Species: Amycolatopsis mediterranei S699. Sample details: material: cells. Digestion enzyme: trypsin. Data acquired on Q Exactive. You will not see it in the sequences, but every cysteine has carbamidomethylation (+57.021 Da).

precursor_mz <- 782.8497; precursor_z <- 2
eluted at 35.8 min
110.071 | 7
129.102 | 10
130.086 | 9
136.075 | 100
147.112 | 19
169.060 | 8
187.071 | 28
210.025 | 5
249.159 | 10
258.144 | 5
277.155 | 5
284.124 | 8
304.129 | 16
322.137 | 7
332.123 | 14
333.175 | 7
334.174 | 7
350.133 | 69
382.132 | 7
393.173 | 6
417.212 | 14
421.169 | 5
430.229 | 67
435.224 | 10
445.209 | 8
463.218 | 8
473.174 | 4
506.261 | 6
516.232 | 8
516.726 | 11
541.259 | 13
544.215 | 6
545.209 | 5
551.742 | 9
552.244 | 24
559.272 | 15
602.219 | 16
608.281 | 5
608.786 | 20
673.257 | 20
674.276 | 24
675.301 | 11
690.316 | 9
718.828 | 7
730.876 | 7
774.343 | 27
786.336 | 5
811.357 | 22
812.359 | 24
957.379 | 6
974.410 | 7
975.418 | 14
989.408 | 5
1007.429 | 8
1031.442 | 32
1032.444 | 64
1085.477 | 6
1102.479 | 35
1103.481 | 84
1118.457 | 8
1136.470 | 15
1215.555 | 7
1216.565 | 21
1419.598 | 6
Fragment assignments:
| m/z | ion |
|---|---|
| 147.112 | y1 +K |
| 333.175 | y3 +GE |
| 430.229 | y4 +P |
| 559.272 | y5 +E |
| 811.357 | y7 +HD |
| 974.410 | y8 +Y |
| 1031.442 | y9 +G |
| 1102.479 | y10 +A |
| 551.742 | y10(2+) |
| 1215.555 | y11 +I |
| 608.281 | y11(2+) |
| 187.071 | b2 +EG |
| 350.133 | b3 +Y |
| 463.218 | b4 +I |
| 129.102 | y1-H2O |
| 130.086 | y1-NH3 |
| 258.144 | y2-H2O |
| 541.259 | y5-H2O |
| 169.060 | b2-H2O |
| 332.123 | b3-H2O |
| 445.209 | b4-H2O |
| 322.137 | a3 |
| 435.224 | a4 |
| 249.159 | int. YI-CO |
| 277.155 | int. YI |
| 284.124 | int. EPG |
| 334.174 | int. GYI |
| 382.132 | int. HDE |
| 473.174 | int. GYHD |
| 110.071 | imm(H) |
| 136.075 | imm(Y) |
Likeliest peptide: EGYIAGYHDEPGEK [99%]
PTMs: none
Cleavages seen: 10 of 13
Organism: Amycolatopsis mediterranei
Precursor neutral mass: 1563.685 Da
Residues the ladder does not order: E1-G2, H8-D9, G12-E13